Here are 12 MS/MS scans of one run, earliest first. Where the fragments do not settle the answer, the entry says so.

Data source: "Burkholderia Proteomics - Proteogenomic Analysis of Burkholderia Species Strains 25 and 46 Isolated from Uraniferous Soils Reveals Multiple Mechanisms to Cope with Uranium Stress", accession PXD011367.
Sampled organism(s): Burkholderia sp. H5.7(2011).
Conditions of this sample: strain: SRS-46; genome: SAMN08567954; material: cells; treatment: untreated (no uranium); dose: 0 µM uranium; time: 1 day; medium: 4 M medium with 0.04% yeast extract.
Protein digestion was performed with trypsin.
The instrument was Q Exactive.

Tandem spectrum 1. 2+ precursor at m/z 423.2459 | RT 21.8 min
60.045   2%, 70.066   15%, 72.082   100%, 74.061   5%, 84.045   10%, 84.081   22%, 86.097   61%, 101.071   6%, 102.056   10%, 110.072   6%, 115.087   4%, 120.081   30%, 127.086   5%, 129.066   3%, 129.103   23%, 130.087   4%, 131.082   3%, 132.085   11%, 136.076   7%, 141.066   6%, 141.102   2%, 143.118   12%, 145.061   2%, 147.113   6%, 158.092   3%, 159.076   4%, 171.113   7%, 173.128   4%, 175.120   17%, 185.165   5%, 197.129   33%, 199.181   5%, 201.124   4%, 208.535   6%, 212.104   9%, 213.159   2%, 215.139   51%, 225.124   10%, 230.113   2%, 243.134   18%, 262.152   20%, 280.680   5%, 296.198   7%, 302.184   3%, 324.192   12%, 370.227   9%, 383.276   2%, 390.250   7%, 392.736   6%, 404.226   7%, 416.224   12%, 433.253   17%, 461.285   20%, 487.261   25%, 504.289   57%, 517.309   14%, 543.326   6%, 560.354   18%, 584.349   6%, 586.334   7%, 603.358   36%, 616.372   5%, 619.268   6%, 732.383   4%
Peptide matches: {"ELVAK(carb)SR": "90%"}
What each peak is: 60.045 -> immonium S | 72.082 -> immonium V | 84.045 -> immonium E-H2O | 86.097 -> immonium L/I | 102.056 -> a1 | 143.118 -> internal VA-CO | 158.092 -> y1-NH3 | 171.113 -> internal VA | 175.120 -> y1 | 185.165 -> internal LV-CO | 213.159 -> internal LV | 215.139 -> a2 | 225.124 -> b2-H2O | 243.134 -> b2 | 262.152 -> y2 | 302.184 -> y5²⁺ | 324.192 -> b3-H2O | 416.224 -> y3-NH3 | 433.253 -> y3 | 487.261 -> y4-NH3 | 504.289 -> y4 | 586.334 -> y5-NH3 | 603.358 -> y5

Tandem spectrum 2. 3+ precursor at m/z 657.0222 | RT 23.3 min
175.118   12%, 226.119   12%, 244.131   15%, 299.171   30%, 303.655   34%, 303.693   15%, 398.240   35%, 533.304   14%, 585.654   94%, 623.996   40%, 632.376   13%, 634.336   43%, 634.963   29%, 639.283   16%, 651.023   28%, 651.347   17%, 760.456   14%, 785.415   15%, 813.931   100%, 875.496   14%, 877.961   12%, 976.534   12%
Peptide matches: {"VDKGSSKPH(cam)TDKVGSITR": "70%"}
What each peak is: 175.118 -> y1 | 244.131 -> b5²⁺ | 533.304 -> y5 | 585.654 -> y16³⁺ | 623.996 -> y17³⁺ | 632.376 -> y6 | 634.336 -> y11²⁺ | 651.023 -> prec-H2O³⁺ | 651.347 -> prec-NH3³⁺ | 760.456 -> y7 | 785.415 -> y14²⁺ | 813.931 -> y15²⁺ | 875.496 -> y8 | 976.534 -> y9

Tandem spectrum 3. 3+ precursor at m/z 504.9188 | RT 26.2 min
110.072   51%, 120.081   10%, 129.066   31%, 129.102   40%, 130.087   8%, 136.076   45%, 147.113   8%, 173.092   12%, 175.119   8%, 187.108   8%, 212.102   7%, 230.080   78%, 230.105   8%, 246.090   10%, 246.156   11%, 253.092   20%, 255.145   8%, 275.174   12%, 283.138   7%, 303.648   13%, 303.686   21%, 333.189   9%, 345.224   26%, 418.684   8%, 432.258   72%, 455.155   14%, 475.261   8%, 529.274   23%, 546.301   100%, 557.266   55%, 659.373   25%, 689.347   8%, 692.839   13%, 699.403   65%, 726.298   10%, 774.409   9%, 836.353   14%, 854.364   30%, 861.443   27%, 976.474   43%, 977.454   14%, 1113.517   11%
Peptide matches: {"GATAVHDSDLNSVRA": "99%"}
What each peak is: 110.072 -> immonium H | 129.066 -> b2 | 173.092 -> internal AT | 187.108 -> internal SV | 212.102 -> b3-H2O | 246.156 -> y2 | 253.092 -> internal HD | 283.138 -> b4-H2O | 345.224 -> y3 | 418.684 -> b9-H2O²⁺ | 432.258 -> y4 | 455.155 -> internal HDSD | 529.274 -> y5-NH3 | 546.301 -> y5 | 557.266 -> y10²⁺ | 659.373 -> y6 | 692.839 -> y13²⁺ | 774.409 -> y7 | 836.353 -> b9-H2O | 854.364 -> b9 | 861.443 -> y8 | 976.474 -> y9 | 1113.517 -> y10

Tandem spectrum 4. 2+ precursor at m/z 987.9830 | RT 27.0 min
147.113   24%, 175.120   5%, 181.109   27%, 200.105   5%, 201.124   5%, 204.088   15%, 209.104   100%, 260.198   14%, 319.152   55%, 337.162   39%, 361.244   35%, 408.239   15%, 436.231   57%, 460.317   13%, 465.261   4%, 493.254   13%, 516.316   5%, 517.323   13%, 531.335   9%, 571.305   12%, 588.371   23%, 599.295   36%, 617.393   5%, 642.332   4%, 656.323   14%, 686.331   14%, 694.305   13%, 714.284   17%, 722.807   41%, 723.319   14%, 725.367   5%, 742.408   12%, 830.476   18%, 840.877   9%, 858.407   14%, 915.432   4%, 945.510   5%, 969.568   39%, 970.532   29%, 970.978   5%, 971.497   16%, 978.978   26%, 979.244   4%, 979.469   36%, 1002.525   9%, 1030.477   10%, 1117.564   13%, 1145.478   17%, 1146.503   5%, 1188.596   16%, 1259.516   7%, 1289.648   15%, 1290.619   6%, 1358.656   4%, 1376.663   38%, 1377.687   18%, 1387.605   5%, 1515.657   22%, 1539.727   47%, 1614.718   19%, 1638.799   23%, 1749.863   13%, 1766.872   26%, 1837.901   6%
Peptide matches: {"HAQVYSTAD(cam)DNQGAVTIK": "60%", "HAQVYSTADD(cam)NQGAVTIK": "25%"}
What each peak is (first sequence): 147.113 -> y1 | 181.109 -> a2 | 200.105 -> internal AQ | 201.124 -> internal VT | 209.104 -> b2 | 260.198 -> y2 | 319.152 -> b3-H2O | 337.162 -> b3 | 361.244 -> y3 | 408.239 -> a4 | 436.231 -> b4 | 460.317 -> y4 | 571.305 -> a5 | 588.371 -> y6 | 599.295 -> b5 | 686.331 -> b6 | 694.305 -> b12²⁺ | 714.284 -> b13-NH3²⁺ | 722.807 -> b13²⁺ | 830.476 -> y8 | 858.407 -> b8 | 945.510 -> y9 | 978.978 -> prec-H2O²⁺ | 979.469 -> prec-NH3²⁺ | 1030.477 -> b9 | 1117.564 -> y10 | 1145.478 -> b10 | 1188.596 -> y11 | 1259.516 -> b11 | 1289.648 -> y12 | 1358.656 -> y13-H2O | 1376.663 -> y13 | 1387.605 -> b12 | 1515.657 -> b14 | 1539.727 -> y14 | 1614.718 -> b15 | 1638.799 -> y15 | 1749.863 -> y16-NH3 | 1766.872 -> y16 | 1837.901 -> y17

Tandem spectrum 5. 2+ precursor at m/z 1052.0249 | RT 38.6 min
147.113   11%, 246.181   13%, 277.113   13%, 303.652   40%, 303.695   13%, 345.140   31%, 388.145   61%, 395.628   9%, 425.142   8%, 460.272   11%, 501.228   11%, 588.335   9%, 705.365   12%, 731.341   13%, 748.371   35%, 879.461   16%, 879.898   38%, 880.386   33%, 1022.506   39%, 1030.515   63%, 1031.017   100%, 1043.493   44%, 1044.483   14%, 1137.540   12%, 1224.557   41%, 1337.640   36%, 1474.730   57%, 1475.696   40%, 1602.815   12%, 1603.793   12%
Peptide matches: {"(carb)-SEQIKHISDASFEQDVVK": "65%"}
What each peak is: 147.113 -> y1 | 246.181 -> y2 | 388.145 -> b3 | 460.272 -> y4 | 501.228 -> b4 | 588.335 -> y5 | 748.371 -> b6-H2O | 879.461 -> b7 | 879.898 -> b15²⁺ | 1022.506 -> y9 | 1043.493 -> prec-NH3²⁺ | 1137.540 -> y10 | 1224.557 -> y11 | 1337.640 -> y12 | 1474.730 -> y13 | 1602.815 -> y14

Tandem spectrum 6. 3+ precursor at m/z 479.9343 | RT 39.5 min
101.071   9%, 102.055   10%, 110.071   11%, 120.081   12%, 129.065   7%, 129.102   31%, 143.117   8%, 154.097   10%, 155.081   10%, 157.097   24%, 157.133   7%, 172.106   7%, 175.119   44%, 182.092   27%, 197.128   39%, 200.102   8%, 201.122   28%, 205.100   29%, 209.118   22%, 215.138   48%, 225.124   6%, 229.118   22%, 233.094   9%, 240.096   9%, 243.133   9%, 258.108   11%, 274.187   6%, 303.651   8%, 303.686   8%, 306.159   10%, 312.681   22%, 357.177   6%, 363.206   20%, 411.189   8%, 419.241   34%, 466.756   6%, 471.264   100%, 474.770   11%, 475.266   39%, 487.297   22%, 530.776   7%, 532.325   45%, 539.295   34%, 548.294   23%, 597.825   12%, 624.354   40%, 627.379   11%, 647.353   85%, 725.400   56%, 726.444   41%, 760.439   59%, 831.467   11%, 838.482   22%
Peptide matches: {"ELVEQLTHNVVR isolated at M+1": "99%"}
What each peak is: 101.071 -> immonium Q | 102.055 -> a1 | 110.071 -> immonium H | 175.119 -> y1 | 215.138 -> a2 | 225.124 -> b2-H2O | 243.133 -> b2 | 274.187 -> y2 | 312.681 -> y5²⁺ | 357.177 -> internal VEQ | 363.206 -> y6²⁺ | 474.770 -> y8-H2O²⁺ | 475.266 -> y8-NH3²⁺ | 487.297 -> y4 | 539.295 -> y9-H2O²⁺ | 548.294 -> y9²⁺ | 597.825 -> y10²⁺ | 624.354 -> y5 | 725.400 -> y6 | 838.482 -> y7

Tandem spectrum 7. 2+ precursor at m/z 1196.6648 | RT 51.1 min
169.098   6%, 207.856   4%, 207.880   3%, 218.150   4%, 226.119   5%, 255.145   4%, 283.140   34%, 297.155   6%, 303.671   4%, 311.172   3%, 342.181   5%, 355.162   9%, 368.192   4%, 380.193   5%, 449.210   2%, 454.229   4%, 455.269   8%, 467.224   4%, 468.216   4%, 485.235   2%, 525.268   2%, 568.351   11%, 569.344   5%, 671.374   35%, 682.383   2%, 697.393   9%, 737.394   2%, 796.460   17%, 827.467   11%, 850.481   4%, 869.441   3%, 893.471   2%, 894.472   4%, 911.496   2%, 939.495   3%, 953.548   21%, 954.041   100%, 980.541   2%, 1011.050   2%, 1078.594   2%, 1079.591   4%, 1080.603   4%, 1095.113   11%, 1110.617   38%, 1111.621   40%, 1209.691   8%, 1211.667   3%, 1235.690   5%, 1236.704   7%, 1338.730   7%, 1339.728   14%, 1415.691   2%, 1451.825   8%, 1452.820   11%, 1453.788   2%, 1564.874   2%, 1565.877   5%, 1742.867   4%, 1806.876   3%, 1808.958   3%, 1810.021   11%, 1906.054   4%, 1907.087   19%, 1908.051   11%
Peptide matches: {"TAPTNPPFLIEVPSVGVPEQVAK isolated at M+2": "90%"}
What each peak is: 218.150 -> y2 | 342.181 -> internal PPF | 355.162 -> internal PEQ | 454.229 -> internal VPEQ | 455.269 -> internal PPFL | 467.224 -> b5-H2O | 468.216 -> b5-NH3 | 485.235 -> b5 | 525.268 -> internal PEQVA | 568.351 -> internal PPFLI | 671.374 -> y6 | 697.393 -> internal PPFLIE | 827.467 -> y8 | 911.496 -> a9 | 939.495 -> b9 | 953.548 -> y18²⁺ | 954.041 -> y18²⁺ isotope | 1110.617 -> y11 | 1111.621 -> y11 isotope | 1209.691 -> y12 | 1338.730 -> y13 | 1339.728 -> y13 isotope | 1451.825 -> y14 | 1452.820 -> y14 isotope | 1564.874 -> y15 | 1565.877 -> y15 isotope | 1906.054 -> y18

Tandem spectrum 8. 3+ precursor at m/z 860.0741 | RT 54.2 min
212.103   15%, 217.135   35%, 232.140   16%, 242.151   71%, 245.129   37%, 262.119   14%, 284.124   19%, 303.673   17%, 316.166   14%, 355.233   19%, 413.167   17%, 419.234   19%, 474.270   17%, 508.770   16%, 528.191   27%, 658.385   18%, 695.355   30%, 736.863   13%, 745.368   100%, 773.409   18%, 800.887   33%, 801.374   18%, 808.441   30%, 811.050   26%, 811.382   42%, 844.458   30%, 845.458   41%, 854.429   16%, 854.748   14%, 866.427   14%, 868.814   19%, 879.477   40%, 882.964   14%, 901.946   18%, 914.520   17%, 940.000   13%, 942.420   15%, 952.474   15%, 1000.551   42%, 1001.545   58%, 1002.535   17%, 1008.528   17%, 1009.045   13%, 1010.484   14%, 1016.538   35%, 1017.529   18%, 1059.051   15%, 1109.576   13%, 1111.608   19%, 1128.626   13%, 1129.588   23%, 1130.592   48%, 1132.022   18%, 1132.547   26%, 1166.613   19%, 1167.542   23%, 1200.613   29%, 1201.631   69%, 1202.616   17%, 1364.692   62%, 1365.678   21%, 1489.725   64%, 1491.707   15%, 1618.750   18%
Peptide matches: unknown

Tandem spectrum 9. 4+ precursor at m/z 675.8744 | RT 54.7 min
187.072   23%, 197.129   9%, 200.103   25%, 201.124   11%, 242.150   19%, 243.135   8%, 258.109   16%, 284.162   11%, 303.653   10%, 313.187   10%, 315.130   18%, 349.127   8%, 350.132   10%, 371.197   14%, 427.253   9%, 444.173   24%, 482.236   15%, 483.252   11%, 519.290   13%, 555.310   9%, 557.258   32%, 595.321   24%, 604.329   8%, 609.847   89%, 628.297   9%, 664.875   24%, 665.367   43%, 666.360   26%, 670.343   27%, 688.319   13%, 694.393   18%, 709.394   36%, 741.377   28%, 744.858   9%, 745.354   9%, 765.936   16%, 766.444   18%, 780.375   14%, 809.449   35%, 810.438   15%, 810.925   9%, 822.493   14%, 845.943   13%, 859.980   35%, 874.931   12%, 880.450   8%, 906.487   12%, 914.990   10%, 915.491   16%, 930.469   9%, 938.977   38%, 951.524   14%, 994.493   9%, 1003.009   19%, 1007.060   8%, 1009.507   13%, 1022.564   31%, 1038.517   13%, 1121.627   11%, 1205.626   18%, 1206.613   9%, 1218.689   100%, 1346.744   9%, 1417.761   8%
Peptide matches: unknown

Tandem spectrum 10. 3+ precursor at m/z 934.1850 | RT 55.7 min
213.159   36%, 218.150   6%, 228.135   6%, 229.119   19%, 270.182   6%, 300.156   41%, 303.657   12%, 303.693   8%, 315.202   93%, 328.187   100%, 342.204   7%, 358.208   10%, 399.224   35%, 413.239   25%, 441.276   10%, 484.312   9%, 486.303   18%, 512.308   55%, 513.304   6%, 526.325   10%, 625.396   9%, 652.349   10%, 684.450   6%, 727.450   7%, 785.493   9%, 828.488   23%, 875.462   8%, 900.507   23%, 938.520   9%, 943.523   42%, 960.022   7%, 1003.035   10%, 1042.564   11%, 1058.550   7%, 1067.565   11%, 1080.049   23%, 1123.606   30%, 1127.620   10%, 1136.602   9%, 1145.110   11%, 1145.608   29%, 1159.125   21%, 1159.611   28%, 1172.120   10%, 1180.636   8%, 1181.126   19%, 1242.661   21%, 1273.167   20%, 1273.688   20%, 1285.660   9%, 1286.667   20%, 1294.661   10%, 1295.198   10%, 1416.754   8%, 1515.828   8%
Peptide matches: {"VLDLAIQEAVNHLVDQVDAGTLK(carb)PAK": "90%"}
What each peak is: 213.159 -> b2 | 218.150 -> y2 | 228.135 -> internal QV | 229.119 -> internal LD | 300.156 -> internal DLA | 315.202 -> y3 | 328.187 -> b3 | 342.204 -> y6-NH3²⁺ | 413.239 -> internal LDLA | 441.276 -> b4 | 484.312 -> a5 | 486.303 -> y4 | 512.308 -> b5 | 625.396 -> b6 | 652.349 -> b12²⁺ | 828.488 -> y8 | 943.523 -> y9 | 960.022 -> y18²⁺ | 1080.049 -> y20-NH3²⁺ | 1136.602 -> y21-NH3²⁺ | 1145.110 -> y21²⁺ | 1145.608 -> y21²⁺ isotope | 1172.120 -> y22-NH3²⁺ | 1180.636 -> y22²⁺ | 1285.660 -> y12 | 1286.667 -> b12-NH3 | 1515.828 -> b14

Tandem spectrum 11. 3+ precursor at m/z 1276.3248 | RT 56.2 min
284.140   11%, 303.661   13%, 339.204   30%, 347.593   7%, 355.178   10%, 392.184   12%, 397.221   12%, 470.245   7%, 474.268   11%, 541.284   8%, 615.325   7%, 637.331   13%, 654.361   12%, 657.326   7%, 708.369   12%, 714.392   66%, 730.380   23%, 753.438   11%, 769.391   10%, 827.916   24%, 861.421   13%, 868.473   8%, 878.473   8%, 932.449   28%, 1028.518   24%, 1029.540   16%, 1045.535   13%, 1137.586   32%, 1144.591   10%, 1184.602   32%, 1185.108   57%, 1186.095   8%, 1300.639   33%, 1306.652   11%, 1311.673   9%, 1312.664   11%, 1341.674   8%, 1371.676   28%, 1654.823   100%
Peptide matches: {"YLDPQLMALVAGADPGNKFAVPWAYGTTGLAYNVNK isolated at M+1": "80%", "YLDPQLMALVAGADPGN(deam)KFAVPWAYGTTGLAYNVNK": "5%"}
What each peak is (first sequence): 284.140 -> internal PW | 339.204 -> internal PQL | 355.178 -> internal PWA | 392.184 -> b3 | 397.221 -> internal PGNK | 470.245 -> internal PQLM | 474.268 -> y4 | 541.284 -> internal PQLMA | 615.325 -> internal PGNKFA | 637.331 -> y5 | 654.361 -> internal PQLMAL | 708.369 -> y6 | 730.380 -> b6 | 827.916 -> y15²⁺ | 861.421 -> b7 | 878.473 -> y8 | 932.449 -> b8 | 1028.518 -> b9-NH3 | 1045.535 -> b9 | 1137.586 -> y11 | 1144.591 -> b10 | 1184.602 -> y22²⁺ | 1185.108 -> y22²⁺ isotope | 1300.639 -> y12 | 1341.674 -> y26²⁺ | 1371.676 -> y13 | 1654.823 -> y15

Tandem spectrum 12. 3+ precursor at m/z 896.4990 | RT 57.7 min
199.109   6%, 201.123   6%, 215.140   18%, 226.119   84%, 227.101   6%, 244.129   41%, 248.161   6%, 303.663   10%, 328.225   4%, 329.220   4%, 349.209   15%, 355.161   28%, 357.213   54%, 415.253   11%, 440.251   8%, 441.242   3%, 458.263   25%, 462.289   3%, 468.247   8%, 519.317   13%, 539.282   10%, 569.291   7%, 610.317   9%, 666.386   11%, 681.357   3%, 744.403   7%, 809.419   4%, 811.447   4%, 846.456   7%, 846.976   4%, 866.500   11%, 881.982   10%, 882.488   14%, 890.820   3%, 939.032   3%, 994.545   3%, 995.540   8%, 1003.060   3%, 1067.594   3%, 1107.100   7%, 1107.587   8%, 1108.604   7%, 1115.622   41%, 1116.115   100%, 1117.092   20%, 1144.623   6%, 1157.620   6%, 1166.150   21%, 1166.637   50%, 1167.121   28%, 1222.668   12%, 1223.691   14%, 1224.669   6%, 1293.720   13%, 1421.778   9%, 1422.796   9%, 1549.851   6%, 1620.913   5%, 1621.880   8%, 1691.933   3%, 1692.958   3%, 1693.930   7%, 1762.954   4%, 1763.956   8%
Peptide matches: {"(carb)-SLLTPEQIAAAQKANLESLFGLTTK": "90%"}
What each peak is: 199.109 -> internal TP | 201.123 -> internal SL | 215.140 -> internal LT | 226.119 -> b2-H2O | 227.101 -> internal PE | 244.129 -> b2 | 248.161 -> y2 | 328.225 -> internal LLT | 329.220 -> a3 | 349.209 -> y3 | 355.161 -> internal PEQ | 357.213 -> b3 | 440.251 -> b4-H2O | 458.263 -> b4 | 462.289 -> y4 | 468.247 -> internal PEQI | 519.317 -> y5 | 539.282 -> internal PEQIA | 610.317 -> internal PEQIAA | 666.386 -> y6 | 846.456 -> y16²⁺ | 846.976 -> b16²⁺ | 866.500 -> y8 | 881.982 -> y17²⁺ | 882.488 -> y17²⁺ isotope | 890.820 -> prec-NH3³⁺ | 995.540 -> y9 | 1067.594 -> b10 | 1107.100 -> y21-NH3²⁺ | 1108.604 -> y10 | 1115.622 -> y21²⁺ | 1116.115 -> y21²⁺ isotope | 1157.620 -> y22-NH3²⁺ | 1166.150 -> y22²⁺ | 1222.668 -> y11 | 1293.720 -> y12 | 1421.778 -> y13 | 1549.851 -> y14 | 1620.913 -> y15 | 1691.933 -> y16 | 1692.958 -> b16 | 1762.954 -> y17 | 1763.956 -> y17 isotope